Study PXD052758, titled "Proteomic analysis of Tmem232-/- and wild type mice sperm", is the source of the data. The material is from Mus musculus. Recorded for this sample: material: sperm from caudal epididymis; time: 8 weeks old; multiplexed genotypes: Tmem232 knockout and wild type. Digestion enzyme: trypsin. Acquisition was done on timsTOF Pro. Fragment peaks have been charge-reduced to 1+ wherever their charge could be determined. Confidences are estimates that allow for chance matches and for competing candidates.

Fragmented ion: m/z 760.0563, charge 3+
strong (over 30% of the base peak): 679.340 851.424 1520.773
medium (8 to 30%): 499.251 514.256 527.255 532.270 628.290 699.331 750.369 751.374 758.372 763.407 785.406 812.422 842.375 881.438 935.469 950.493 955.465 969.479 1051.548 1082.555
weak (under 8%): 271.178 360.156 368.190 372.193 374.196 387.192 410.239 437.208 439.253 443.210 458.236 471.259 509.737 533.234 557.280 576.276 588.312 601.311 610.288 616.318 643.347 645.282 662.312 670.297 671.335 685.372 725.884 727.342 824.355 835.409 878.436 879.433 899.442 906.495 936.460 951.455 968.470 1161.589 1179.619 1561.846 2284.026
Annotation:
  387.19 y3-17
  443.21 internal EEAL
  471.26 a6
  499.25 b6
  514.26 y5-18
  532.27 y5
  610.29 b7-18
  628.29 b7
  662.31 y6-17
  671.34 a8
  679.34 y6
  699.33 b8
  750.37 y7
  812.42 b9
  851.42 y8
  881.44 b10-18
  899.44 b10
  950.49 y9
  968.47 b11-18
  1051.55 y10
  1161.59 y11-18
  1179.62 y11
  1561.85 y15-18
Sequence: AGAVAEEALSSIQTVTAFGAQEK
Confidence in the match: 0.99
Next best: -
Elemental formula: C98H160N26O36
Mass error: -0.8 ppm
Bond coverage: 12 of 22
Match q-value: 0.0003
Organism: Mus musculus
Measured neutral mass: 2277.147 Da
Order taken from the database: A1-E6, S11-I12, G19-K23